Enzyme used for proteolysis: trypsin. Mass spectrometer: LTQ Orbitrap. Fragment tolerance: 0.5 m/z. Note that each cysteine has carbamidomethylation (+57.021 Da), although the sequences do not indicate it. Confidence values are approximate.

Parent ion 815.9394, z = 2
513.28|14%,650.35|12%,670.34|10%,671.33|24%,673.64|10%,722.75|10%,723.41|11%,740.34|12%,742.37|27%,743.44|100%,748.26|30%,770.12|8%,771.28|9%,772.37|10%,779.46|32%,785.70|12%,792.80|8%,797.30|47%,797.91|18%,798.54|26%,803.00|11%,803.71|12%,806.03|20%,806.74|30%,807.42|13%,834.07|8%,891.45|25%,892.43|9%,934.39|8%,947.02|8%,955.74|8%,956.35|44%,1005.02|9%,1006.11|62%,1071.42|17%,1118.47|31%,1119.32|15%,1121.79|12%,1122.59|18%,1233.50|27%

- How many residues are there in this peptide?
  14 residues long.

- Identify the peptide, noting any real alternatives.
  {"GQVINLDQLHSSWK(+6.02)": "99%"}

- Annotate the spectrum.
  {"y8": 1006.11, "b10": 1118.47, "p-18^2+": 806.74, "y10": 1233.50, "y7": 891.45, "y4": 513.28, "b7": 740.34, "y5": 650.35, "y12^2+ or b7-17": 723.41, "y7 isotope": 892.43}

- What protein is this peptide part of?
  Protein FAM91A1 (Fam91a1, Q3UVG3), residues 299 to 312.

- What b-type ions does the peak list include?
  b7 and b10.

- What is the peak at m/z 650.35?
  m/z 650.35 = y5; the last 5 residues (HSSWK), charge 1+.